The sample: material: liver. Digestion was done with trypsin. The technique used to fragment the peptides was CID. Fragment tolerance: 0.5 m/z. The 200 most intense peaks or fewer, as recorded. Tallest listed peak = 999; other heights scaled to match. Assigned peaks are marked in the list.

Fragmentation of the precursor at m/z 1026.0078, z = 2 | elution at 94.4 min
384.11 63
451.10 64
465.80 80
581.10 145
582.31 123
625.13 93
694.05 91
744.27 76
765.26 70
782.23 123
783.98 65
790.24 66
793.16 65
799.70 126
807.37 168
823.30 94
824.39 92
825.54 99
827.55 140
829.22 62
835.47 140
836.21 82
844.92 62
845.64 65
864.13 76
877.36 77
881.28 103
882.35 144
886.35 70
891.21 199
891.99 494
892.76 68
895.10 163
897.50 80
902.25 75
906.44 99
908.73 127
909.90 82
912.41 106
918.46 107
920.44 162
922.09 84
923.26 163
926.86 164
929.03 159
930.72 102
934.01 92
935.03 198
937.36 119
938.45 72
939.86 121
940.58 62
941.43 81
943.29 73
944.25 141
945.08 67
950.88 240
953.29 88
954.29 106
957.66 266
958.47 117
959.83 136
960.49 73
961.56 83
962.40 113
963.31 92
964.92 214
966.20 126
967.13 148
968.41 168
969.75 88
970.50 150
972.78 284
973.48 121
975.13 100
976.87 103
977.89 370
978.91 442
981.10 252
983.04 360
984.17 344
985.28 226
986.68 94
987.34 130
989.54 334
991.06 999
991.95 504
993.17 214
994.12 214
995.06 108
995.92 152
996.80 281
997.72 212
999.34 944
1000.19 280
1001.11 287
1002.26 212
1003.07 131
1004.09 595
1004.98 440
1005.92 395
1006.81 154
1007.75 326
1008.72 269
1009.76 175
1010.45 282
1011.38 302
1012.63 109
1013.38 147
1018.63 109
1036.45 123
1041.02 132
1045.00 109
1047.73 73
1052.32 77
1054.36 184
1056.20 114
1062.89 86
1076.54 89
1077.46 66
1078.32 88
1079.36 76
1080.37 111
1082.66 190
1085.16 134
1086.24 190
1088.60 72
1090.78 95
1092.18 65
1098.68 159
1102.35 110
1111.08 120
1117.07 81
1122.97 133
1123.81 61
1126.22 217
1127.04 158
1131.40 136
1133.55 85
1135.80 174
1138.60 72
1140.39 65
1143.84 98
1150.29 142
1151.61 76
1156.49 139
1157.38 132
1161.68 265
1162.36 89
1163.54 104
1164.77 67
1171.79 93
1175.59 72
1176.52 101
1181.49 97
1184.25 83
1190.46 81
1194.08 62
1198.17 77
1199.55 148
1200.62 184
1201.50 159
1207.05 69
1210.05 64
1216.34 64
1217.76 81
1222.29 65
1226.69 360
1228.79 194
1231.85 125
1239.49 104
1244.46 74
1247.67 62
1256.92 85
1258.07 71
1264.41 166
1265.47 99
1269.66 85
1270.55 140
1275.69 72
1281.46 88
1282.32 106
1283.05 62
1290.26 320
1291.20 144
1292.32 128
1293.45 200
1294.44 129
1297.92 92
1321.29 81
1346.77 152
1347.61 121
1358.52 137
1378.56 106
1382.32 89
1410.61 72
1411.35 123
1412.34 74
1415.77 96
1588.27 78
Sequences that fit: no peptide assigned
Neutral mass: 2050.001 Da